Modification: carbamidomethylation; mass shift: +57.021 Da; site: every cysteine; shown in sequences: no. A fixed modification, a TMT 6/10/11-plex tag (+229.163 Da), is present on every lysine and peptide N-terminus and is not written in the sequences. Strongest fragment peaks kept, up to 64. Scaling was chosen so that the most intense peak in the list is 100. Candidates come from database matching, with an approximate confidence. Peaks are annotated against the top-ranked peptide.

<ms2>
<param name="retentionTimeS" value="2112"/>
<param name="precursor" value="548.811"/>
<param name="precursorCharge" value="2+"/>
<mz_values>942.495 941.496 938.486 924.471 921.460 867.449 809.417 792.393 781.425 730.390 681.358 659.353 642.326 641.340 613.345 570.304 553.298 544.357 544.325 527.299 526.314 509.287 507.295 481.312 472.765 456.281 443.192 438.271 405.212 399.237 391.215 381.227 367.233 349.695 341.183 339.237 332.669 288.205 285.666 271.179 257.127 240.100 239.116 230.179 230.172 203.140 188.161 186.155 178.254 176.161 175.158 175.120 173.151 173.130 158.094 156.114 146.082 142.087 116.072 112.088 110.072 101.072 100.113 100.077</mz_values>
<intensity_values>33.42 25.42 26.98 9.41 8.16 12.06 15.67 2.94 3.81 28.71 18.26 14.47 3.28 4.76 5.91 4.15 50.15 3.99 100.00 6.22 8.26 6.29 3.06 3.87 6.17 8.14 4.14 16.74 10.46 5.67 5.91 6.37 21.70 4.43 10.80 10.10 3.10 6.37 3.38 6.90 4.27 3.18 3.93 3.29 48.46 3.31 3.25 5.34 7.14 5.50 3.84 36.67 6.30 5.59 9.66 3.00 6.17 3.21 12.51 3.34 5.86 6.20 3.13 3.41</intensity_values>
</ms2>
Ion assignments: y1 +R 175.120 | y2 +I 288.205 | y4 +QQ 544.325 | y5 +D 659.353 | y6 +A 730.390 | b1 +H 367.233 | b2 +A 438.271 | b3 +D 553.298 | b4 +Q 681.358 | b4++ 341.183 | b5 +Q 809.417 | b5++ 405.212 | y1-NH3 158.094 | y2-NH3 271.179 | y3-NH3 399.237 | y4-H2O 526.314 | y4-NH3 527.299 | y5-H2O 641.340 | y5-NH3 642.326 | b4-NH3++ 332.669 | b5-NH3 792.393 | a1 339.237 | a5 781.425 | int(QQ) 257.127 | int(ADQQ) 443.192 | Q immonium 101.072 | H immonium 110.072 | R-NH3 immonium 112.088 | tag ion 230.172
Assignment: HADQQIR
ID confidence: confident
Modified residues: only the fixed ones
Chemical formula: C43[13C]4H78N15[15N]O14
Share of listed intensity explained: 64%
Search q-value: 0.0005
From protein: Large ribosomal subunit protein uL1 (rplA, B8G1V1)
Protein positions: 54-60
Protein's organism: Desulfitobacterium hafniense
Measured neutral mass: 1095.607 Da

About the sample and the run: Material from Desulfitobacterium hafniense DCB-2 was analysed. Experimental condition: strain: DCB-2; material: cells; extract: OFF-Gel peptide fraction; fraction: 09. The proteins underwent trypsin digestion. The instrument in this experiment was Orbitrap Fusion Lumos; ions were fragmented by HCD.